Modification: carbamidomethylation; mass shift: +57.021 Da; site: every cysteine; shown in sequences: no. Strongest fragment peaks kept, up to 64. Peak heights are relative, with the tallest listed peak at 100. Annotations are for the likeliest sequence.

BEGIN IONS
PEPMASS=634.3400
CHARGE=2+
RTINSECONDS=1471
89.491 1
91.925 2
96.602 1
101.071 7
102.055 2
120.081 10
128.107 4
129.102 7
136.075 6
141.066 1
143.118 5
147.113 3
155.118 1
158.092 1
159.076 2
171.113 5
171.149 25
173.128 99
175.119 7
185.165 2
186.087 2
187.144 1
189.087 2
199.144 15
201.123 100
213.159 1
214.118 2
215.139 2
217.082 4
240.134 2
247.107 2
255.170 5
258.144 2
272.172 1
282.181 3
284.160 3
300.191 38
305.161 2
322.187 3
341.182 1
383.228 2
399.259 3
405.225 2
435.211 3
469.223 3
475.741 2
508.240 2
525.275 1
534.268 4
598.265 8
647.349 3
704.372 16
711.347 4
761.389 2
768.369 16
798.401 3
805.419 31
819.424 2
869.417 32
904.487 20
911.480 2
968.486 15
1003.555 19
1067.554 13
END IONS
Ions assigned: 175.119: y1 +R, 322.187: y2 +F, 469.223: y3 +M(+15.99), 711.347: y5 +VE(+14.02), 768.369: y6 +G, 869.417: y7 +T, 435.211: y7²⁺, 968.486: y8 +V, 1067.554: y9 +V, 201.123: b2 +TV, 300.191: b3 +V, 399.259: b4 +V, 158.092: y1-NH3, 305.161: y2-NH3, 405.225: y3-CH4SO, 647.349: y5-CH4SO, 704.372: y6-CH4SO, 805.419: y7-CH4SO, 904.487: y8-CH4SO, 475.741: y8-H2O²⁺, 1003.555: y9-CH4SO, 525.275: y9-H2O²⁺, 282.181: b3-H2O, 173.128: a2, 141.066: internal TG-H2O, 159.076: internal TG, 171.149: internal VV-CO, 199.144: internal VV, 240.134: internal VTG-H2O, 258.144: internal VTG, 120.081: Imm-F
Best match: TVVVTGVE(+14.02)M(+15.99)FR
Chance of being right: 35%

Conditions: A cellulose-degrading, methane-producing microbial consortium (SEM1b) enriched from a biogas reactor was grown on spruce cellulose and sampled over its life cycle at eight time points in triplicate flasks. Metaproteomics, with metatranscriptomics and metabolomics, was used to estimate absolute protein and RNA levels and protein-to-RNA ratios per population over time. Sample conditions: organism: SEM1b microbial consortium (Ruminiclostridium thermocellum, Coprothermobacter proteolyticus, Methanothermobacter thermautotrophicus and others); material: cells from culture; medium: spruce cellulose medium; time: 13 h. The enzyme used for digestion was trypsin. Fragmentation was carried out by HCD, with Q Exactive as the instrument.